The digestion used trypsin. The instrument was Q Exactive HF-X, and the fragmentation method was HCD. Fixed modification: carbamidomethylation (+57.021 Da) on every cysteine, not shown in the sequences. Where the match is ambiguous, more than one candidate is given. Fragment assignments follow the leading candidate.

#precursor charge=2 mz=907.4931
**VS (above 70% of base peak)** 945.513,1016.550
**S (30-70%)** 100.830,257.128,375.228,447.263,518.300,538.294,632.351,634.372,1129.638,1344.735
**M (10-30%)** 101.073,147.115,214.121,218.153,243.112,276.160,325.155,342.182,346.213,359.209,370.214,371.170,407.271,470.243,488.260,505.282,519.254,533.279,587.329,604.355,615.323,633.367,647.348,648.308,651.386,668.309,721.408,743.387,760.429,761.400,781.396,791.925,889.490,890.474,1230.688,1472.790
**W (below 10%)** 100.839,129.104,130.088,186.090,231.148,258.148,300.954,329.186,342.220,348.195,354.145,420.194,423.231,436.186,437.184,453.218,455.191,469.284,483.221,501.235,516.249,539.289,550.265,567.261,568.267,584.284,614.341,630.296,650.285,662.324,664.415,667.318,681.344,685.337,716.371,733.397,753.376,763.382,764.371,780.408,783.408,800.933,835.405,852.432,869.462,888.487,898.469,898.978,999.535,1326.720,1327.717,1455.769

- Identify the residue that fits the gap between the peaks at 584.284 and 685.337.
  Measured gap 101.053 versus residue mass 101.048: a match to threonine (T).

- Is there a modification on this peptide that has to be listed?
  No, there is none to report.

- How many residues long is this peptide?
  Residue count: 17.

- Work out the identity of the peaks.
  147.12: y1 +K; 218.15: y2 +A; 346.21: y3 +Q; 447.26: y4 +T; 518.30: y5 +A; 647.35: y6 +E; 760.43: y7 +L; 888.49: y8 +Q; 945.51: y9 +G; 1016.55: y10 +A; 1129.64: y11 +L; 1230.69: y12 +T; 1344.74: y13 +N; 1472.79: y14 +Q; 800.93: y15^2 +Q; 214.12: b2 +VN; 342.18: b3 +Q; 470.24: b4 +Q; 584.28: b5 +N; 685.34: b6 +T; 869.46: b8 +LA; 129.10: y1-H2O; 130.09: y1-NH3; 329.19: y3-NH3; 1326.72: y13-H2O; 1455.77: y14-NH3; 791.93: y15-H2O^2; 325.16: b3-NH3; 453.22: b4-NH3; 567.26: b5-NH3; 668.31: b6-NH3; 780.41: b7-H2O; 781.40: b7-NH3; 852.43: b8-NH3; 898.98: prec-NH3^2; 186.09: int GQ; 243.11: int NQ; 257.13: int QQ; 370.21: int LAGQ; 371.17: int NQQ; 101.07: Imm-Q; 1327.72: y13-H2O+i

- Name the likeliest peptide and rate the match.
  VNQQNTLAGQLEATQAK (0.90)

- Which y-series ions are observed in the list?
  y1, y2, y3, y4, y5, y6, y7, y8, y9, y10, y11, y12, y13, y14 and y15.

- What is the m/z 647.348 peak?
  Identity of m/z 647.348: y6 - the last 6 residues (EATQAK), charge 1+.

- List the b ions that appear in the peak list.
  b2, b3, b4, b5, b6 and b8.

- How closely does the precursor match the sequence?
  Error +21.3 ppm vs. calculated m/z 907.4738.